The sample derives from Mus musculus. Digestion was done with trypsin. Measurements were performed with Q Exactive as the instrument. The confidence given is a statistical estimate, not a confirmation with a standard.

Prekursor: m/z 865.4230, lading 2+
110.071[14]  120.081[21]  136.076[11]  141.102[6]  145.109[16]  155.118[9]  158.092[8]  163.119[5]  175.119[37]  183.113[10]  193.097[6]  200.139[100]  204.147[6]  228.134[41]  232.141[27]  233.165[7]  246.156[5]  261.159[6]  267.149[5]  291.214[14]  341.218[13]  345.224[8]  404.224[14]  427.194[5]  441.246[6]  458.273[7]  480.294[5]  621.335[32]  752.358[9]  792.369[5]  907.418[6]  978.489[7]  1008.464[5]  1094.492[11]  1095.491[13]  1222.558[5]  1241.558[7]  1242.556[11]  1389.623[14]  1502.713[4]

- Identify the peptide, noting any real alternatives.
  [+144.1021]-SLYEDLEDYPSVR
Confidence in the match: secure

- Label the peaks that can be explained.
  136.076 (Y immonium); 145.109 (cleaved tag); 158.092 (y1-17); 175.119 (y1); 204.147 (a1); 232.141 (b1); 345.224 (b2); 441.246 (y4-17); 458.273 (y4); 480.294 (a3); 621.335 (y5); 752.358 (b5); 978.489 (y8); 1222.558 (y10)

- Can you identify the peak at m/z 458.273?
  m/z 458.273 corresponds to y4, i.e. the last 4 residues (PSVR), charge 1+.

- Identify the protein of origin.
  von Hippel-Lindau disease tumor suppressor (Vhl, P40338), residues 149 to 161.

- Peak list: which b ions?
  b1, b2 and b5.